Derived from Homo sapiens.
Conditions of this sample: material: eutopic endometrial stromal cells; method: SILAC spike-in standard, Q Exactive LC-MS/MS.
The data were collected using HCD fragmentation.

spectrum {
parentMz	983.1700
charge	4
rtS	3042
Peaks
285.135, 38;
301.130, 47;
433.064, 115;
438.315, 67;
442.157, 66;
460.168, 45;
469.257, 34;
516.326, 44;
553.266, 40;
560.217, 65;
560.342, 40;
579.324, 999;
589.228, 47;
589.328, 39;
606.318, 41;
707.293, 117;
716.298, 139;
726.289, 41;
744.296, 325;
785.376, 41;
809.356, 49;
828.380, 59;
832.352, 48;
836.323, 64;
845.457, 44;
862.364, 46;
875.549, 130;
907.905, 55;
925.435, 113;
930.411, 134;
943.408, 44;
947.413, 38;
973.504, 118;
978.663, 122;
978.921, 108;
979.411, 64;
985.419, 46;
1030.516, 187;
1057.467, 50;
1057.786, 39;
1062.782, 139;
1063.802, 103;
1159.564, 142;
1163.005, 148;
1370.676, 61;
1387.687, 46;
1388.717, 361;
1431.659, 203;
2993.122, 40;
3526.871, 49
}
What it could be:
1. DQDTFHPSGGSHTTHGSESDGHSHGSQEGGANTTSGPIR, probability 0.90
PTMs: none | Molecular formula: C157H233N55O65 | Monoisotopic mass: 3928.6618 Da | Precursor error: -2.8 ppm | Share of listed intensity explained: 40% | Backbone bonds with an ion: 11 of 38 | Taxon: Homo sapiens | Precursor neutral mass: 3928.651 Da | Order not fixed by the main ion series: D1-T4, F5-H6, P7-G9, G10-H15, G16-D20, G21-H22, S23-H24, G25-Q27, G30-A31, N32-R39
Fragment ions: y8 845.46; y10 973.50; y11 1030.52; y12 1159.56; y15 1431.66; y17++ 828.38; y19++ 925.44; y24++ 1163.01; y33+++ 1062.78; b4 460.17; b6 744.30; b9 985.42; b4-H2O 442.16; b5-H2O 589.23; b6-H2O 726.29; a6 716.30; parent-H2O++++ 978.66; parent-NH3++++ 978.92